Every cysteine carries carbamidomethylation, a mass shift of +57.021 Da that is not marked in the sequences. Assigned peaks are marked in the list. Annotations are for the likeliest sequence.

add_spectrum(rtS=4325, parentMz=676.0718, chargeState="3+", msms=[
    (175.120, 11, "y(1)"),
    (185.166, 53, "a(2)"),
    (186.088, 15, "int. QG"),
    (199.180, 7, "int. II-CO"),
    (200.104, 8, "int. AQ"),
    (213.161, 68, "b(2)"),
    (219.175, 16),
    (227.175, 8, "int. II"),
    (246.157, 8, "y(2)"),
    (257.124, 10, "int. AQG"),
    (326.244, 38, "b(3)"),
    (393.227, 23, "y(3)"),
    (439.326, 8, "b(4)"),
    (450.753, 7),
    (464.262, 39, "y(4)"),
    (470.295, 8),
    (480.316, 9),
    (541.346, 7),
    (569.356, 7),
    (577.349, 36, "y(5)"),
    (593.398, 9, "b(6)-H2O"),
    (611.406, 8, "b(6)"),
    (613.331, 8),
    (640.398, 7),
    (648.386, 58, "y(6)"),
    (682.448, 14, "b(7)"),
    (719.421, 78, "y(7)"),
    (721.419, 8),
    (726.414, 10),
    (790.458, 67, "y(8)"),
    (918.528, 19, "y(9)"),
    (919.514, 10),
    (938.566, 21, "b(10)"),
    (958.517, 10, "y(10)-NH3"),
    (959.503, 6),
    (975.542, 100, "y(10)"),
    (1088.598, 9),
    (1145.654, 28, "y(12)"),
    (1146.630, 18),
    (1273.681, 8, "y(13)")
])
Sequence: VIILTAAAQGIGQAAALAFAR (prob. 0.99)
Elemental formula: C92H156N26O25
Calculated mass: 2025.1735 Da
Mass error: +9.9 ppm
Backbone bonds with an ion: 18 of 20
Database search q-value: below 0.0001
From protein: Dehydrogenase/reductase SDR family member 6 (BDH2, Q9BUT1)
Residues: 8-28
Precursor neutral mass: 2025.194 Da
Order taken from the database: V1-I2, T5-A6

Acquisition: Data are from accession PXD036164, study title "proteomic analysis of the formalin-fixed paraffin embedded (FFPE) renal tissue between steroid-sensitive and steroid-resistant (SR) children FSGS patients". Organism(s): Homo sapiens. FFPE sections deparaffinized (xylene, ethanol series), lysed/reduced/alkylated at 99°C, trypsin digested, C18 desalted; EASY-nLC 1200 C18 75 min gradient on Q Exactive HF-X, DDA, HCD. Recorded for this sample: material: kidney biopsy, formalin-fixed paraffin-embedded; clinical group: focal segmental glomerulosclerosis (children). The digest was prepared with trypsin. Acquired with HCD fragmentation.